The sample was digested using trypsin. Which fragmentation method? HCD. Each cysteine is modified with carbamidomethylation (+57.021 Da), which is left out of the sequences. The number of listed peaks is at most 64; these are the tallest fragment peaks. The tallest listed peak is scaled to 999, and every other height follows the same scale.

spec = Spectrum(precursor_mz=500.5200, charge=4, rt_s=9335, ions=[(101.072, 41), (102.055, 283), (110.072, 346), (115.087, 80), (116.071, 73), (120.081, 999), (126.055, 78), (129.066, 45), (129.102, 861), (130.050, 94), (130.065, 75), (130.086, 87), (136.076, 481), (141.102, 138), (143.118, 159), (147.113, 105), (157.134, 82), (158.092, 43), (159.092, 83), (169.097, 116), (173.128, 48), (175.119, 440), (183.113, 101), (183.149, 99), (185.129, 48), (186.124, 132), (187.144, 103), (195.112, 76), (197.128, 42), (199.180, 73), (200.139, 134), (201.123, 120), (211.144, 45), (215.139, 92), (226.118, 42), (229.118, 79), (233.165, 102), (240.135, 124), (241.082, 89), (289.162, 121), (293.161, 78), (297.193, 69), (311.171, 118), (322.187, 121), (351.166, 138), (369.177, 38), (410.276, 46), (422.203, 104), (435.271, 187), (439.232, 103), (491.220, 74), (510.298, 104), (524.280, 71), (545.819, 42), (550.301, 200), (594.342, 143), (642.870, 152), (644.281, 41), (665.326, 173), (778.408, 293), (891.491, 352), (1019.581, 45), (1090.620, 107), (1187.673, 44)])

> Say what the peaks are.
y1 175.119
y2 322.187
y3 435.271
y4 550.301
y5 665.326
y6 778.408
y7 891.491
y8 1019.581
y8++ 510.298
y9 1090.620
y9++ 545.819
y10 1187.673
y10++ 594.342
y11++ 642.870
y1-NH3 158.092
b2-H2O 240.135
b3-H2O 311.171
b4-H2O 439.232
a1 102.055
PA-CO internal 141.102
PA internal 169.097
PP internal 195.112
KA internal 200.139
LD-CO internal 201.123
LD internal 229.118
PAK internal 297.193
PAKL internal 410.276
Imm-Q 101.072
Imm-F 120.081

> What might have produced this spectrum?
EKAQEEPPAKLLDDLFR
How sure: very strong

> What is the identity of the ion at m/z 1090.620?
The peak at m/z 1090.620 is y9: the last 9 residues (AKLLDDLFR), charge 1+.

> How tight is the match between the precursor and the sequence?
Against the calculated m/z of 500.5178, the error is +4.3 ppm.

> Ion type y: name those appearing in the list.
y1, y2, y3, y4, y5, y6, y7, y8, y9, y10 and y11.